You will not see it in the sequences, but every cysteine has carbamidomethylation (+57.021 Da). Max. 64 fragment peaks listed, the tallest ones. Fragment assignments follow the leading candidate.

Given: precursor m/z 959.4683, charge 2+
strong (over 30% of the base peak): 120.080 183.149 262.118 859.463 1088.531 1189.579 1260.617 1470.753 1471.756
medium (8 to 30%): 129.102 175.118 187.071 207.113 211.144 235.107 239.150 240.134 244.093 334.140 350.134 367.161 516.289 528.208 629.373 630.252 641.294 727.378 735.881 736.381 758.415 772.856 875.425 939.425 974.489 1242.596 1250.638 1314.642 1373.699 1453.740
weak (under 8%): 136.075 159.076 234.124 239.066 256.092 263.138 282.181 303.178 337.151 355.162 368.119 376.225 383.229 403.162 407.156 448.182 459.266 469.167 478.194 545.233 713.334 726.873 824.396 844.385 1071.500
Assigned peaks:
* 1189.579 = y10
* 1260.617 = y11
* 1471.756 = y13 iso1
* 1470.753 = y13
* 859.463 = y7
* 183.149 = internal-PL-CO
* 120.080 = imm F
* 1088.531 = y9
* 262.118 = internal-FN
* 516.289 = y4
* 211.144 = internal-PL
* 629.373 = y5
* 974.489 = y8
* 1373.699 = y12
* 736.381 = y13^2 iso1
* 187.071 = b2
* 735.881 = y13^2
* 334.140 = b3
* 1242.596 = y11-H2O
* 528.208 = b5-NH3
* 175.118 = y1
* 641.294 = b6-NH3
* 727.378 = y13-H2O^2 iso1
* 1453.740 = y13-NH3
* 758.415 = y6
* 282.181 = internal-PLA
* 303.178 = y2
* 448.182 = b4
* 234.124 = internal-FN-CO
* 159.076 = a2
* 459.266 = y3
* 726.873 = y13-H2O^2
* 383.229 = internal-PLAT
* 1071.500 = y9-NH3
* 545.233 = b5
Best match: GEFNPLATNDTELGK(+27.99)QR
Posterior probability: 0.90
Also possible: -
Elemental formula: C81H128N24O30
Theoretical neutral mass: 1916.9228 Da
Precursor mass error: -0.4 ppm
Explained intensity: 75%
Cleavages seen: 15 of 16
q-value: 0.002
Measured neutral mass: 1916.922 Da
Residues the ladder does not order: G1-E2

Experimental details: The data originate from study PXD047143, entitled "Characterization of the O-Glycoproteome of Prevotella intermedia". The biological material was derived from Prevotella intermedia ATCC 25611 = DSM 20706. The sample: strain: ATCC 25611. The protease here was trypsin. Source instrument: Orbitrap Fusion Lumos.